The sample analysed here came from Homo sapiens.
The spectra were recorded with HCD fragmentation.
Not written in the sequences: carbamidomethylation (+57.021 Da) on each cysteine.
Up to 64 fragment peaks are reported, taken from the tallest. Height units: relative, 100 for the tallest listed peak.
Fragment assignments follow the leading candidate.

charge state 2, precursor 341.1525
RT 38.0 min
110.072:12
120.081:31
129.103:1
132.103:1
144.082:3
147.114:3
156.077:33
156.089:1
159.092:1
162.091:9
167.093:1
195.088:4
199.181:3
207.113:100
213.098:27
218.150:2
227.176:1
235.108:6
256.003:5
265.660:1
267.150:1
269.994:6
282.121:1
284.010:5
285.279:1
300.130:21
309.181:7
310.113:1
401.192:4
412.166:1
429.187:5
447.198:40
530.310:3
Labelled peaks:
m/z 156.077: y1 +H
m/z 213.098: y2 +G
m/z 300.130: y3 +S
m/z 447.198: y4 +F
m/z 235.108: b2 +SF
m/z 195.088: y2-H2O
m/z 282.121: y3-H2O
m/z 429.187: y4-H2O
m/z 207.113: a2
m/z 110.072: imm(H)
m/z 120.081: imm(F)
Interpretation: SFFSGH
Est. probability: 95%
Calculated mass: 680.2918 Da
Precursor error: -2.0 ppm
Share of listed intensity explained: 82%
Cleavages seen: 4 of 5
Organism: Homo sapiens
Measured neutral mass: 680.290 Da